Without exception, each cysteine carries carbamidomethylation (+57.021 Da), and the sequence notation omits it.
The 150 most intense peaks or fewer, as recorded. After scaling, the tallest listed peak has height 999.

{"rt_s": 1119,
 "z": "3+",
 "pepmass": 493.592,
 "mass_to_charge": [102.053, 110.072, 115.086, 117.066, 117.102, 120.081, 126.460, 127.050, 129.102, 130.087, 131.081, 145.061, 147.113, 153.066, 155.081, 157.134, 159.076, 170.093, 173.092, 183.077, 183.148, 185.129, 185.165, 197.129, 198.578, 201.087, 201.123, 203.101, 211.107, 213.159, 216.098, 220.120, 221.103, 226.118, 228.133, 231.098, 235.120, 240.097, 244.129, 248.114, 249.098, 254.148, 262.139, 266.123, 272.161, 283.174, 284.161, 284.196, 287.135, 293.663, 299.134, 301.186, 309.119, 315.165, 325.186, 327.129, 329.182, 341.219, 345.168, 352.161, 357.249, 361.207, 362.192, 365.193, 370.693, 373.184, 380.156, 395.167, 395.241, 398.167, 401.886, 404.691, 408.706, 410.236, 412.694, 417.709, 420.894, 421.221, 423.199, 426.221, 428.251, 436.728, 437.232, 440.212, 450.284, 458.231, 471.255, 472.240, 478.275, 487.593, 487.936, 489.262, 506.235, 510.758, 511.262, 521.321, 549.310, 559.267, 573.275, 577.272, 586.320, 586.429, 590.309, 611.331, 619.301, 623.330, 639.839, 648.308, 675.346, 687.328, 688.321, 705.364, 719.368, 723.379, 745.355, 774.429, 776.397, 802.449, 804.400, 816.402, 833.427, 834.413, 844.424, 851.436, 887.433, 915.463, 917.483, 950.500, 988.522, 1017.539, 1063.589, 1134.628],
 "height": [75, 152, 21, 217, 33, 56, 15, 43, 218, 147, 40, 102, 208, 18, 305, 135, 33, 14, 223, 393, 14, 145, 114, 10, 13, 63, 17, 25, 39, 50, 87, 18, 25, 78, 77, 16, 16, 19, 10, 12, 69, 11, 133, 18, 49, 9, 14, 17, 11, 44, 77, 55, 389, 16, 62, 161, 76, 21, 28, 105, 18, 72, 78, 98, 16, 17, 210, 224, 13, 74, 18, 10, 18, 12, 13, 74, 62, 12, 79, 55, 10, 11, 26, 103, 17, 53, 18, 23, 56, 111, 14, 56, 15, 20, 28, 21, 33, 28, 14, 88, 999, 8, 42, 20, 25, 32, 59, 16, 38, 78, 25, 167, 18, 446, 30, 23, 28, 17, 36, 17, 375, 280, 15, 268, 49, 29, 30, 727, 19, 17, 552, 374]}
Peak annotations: y(1) +K 147.113 | y(2) +D 262.139 | y(3) +V 361.207 | y(4) +Q 489.262 | y(5) +P 586.320 | y(5)++ 293.663 | y(6) +H 723.379 | y(6)++ 362.192 | y(7) +Q 851.436 | y(7)++ 426.221 | y(8) +V 950.500 | y(9) +L 1063.589 | y(10) +A 1134.628 | y(11)++ +S 611.331 | y(12)++ +G 639.839 | b(2) +EA 201.087 | y(1)-H2O 129.102 | y(1)-NH3 130.087 | y(2)-H2O 244.129 | y(4)-H2O 471.255 | y(4)-NH3 472.240 | y(6)-H2O 705.364 | y(7)-H2O 833.427 | y(7)-NH3 834.413 | y(7)-NH3++ 417.709 | b(2)-H2O 183.077 | b(3)-H2O 240.097 | b(4)-H2O 327.129 | b(5)-H2O 398.167 | a(1) 102.053 | a(2) 173.092 | internal GS-CO 117.066 | internal GS-H2O 127.050 | internal SA-CO 131.081 | internal GS 145.061 | internal AL-CO 157.134 | internal SA 159.076 | internal AL 185.129 | internal LV-CO 185.165 | internal LV 213.159 | internal AGS 216.098 | internal PQ 226.118 | internal VQ 228.133 | internal HP 235.120 | internal SAL-H2O 254.148 | internal QH 266.123 | internal SAL 272.161 | internal ALV 284.196 | internal AGSA 287.135 | internal PQV 325.186 | internal GSAL 329.182 | internal LVQ 341.219 | internal VQH 365.193 | internal PQVD 440.212 | internal LVQH 478.275 | Imm-H 110.072
Possible sequences:
1) EAGSALVQHPQVDK: 99%
PTMs: none; Chemical formula: C63H103N19O22; Intensity explained: 72%; Bond coverage: 12 of 13; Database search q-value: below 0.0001; Protein: aldehyde dehydrogenase (NAD(+)) (SMACR_06449, A0A8S8ZH80); Residues: 273-286; Protein's organism: Sordaria macrospora; Neutral mass: 1477.754 Da; Order not fixed by the main ion series: E1-A2

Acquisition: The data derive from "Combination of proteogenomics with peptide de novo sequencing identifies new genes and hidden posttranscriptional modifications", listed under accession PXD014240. Species sampled: Sordaria macrospora. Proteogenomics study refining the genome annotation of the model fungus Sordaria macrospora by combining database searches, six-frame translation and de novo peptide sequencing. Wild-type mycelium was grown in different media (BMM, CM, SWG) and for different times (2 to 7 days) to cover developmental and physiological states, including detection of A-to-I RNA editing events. Recorded for this sample: strain: R19027 (wild type); genotype: wild type; genome: PRJNA391581; material: mycelium; time: 7 days; medium: BMM liquid medium; method: trypsin digestion, pH 8. The sample was digested using trypsin.